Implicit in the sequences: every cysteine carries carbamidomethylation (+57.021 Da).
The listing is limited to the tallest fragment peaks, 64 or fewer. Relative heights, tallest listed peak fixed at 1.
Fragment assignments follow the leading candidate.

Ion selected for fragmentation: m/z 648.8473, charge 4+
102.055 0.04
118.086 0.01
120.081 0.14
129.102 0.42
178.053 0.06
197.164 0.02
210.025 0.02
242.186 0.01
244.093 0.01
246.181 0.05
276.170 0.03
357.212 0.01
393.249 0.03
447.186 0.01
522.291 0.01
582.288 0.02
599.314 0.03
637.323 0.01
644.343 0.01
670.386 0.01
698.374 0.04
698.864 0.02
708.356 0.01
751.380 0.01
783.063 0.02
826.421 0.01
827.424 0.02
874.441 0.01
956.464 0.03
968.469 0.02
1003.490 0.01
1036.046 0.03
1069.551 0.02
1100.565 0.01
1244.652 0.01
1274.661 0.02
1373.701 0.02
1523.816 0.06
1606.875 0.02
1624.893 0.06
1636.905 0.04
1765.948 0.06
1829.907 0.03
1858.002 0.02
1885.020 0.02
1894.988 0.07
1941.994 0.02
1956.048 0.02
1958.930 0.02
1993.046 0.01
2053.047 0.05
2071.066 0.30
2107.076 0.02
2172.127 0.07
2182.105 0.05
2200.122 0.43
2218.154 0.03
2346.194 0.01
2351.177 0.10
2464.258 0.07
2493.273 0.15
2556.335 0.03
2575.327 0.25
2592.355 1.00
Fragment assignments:
mz,ion
118.09,y1 +V
246.18,y2 +K
393.25,y3 +F
522.29,y4 +E
637.32,y5 +D
708.36,y6 +A
968.47,y8 +PY
1523.82,y13
1636.91,y14 +L
1765.95,y15 +E
1894.99,y16 +E
2351.18,y20
2464.26,y21 +I
242.19,b2 +KI
357.21,b3 +D
599.31,b5 +QN
698.37,b6 +V
827.42,b7 +E
956.46,b8 +E
1069.55,b9 +L
1624.89,b14
1885.02,b16 +PY
1956.05,b17 +A
2071.07,b18 +D
1036.05,b18^2
2200.12,b19 +E
1100.57,b19^2
783.06,b20^3 +F
2218.15,y19-H2O
582.29,b5-NH3
1606.88,b14-H2O
2053.05,b18-H2O
2182.11,b19-H2O
670.39,a6
2172.13,a19
644.34,precursor-H2O^4
2592.36,precursor
244.09,DQ internal
276.17,FK internal
447.19,PYAD internal
102.06,imm E
120.08,imm F
Call: KIDQNVEELKGRLTPYADEFKV (prob. 99%)
Molecular formula: C116H186N30O37
Precursor mass error: +0.2 ppm
Explained intensity: 72%
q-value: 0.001
Residues whose order the peaks leave open: Q4-N5, K10-T14, P15-Y16

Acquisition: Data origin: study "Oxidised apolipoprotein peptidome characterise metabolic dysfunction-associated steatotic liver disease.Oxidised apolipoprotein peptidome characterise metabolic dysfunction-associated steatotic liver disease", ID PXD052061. The sample material stems from Homo sapiens. Sample details: material: serum. These are peptides measured without any protease digest. Analysis was carried out on Q Exactive.